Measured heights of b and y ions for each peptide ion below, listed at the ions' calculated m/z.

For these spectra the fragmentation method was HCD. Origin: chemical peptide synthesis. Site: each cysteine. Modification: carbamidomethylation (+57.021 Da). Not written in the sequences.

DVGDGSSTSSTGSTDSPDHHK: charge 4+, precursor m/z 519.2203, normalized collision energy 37
(147.113, 41)(y1) (215.103, 100)(b2)
(272.124, 17)(b3) (284.172, 54)(y2)
(360.675, 31)(y6++) (421.231, 63)(y3)
(468.712, 21)(y8++) (512.228, 14)(y9++)
(540.739, 35)(y10++) (591.263, 30)(y11++)
(633.310, 79)(y5) (634.779, 24)(y12++)
(678.295, 35)(y13++) (720.342, 70)(y6)
(835.369, 57)(y7) (936.417, 25)(y8)
(1023.449, 16)(y9) (1080.470, 46)(y10)

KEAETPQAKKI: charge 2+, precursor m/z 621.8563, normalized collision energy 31
(260.197, 95)(y2) (459.329, 32)(y4)
(556.309, 100)(b10++) (559.272, 36)(b5)
(684.440, 70)(y6) (785.488, 29)(y7)
(855.421, 70)(b8) (914.531, 37)(y8)
(983.516, 67)(b9) (985.568, 96)(y9)
(1114.610, 66)(y10)

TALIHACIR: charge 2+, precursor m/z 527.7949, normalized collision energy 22
(173.092, 20)(b2) (175.119, 6)(y1)
(286.176, 53)(b3) (328.668, 27)(y5++)
(385.211, 35)(y6++) (399.260, 18)(b4)
(441.753, 72)(y7++) (448.234, 10)(y3)
(477.271, 14)(y8++) (519.271, 43)(y4)
(536.319, 20)(b5) (607.356, 7)(b6)
(656.330, 100)(y5) (769.414, 35)(y6)
(880.471, 5)(b8) (882.498, 13)(y7)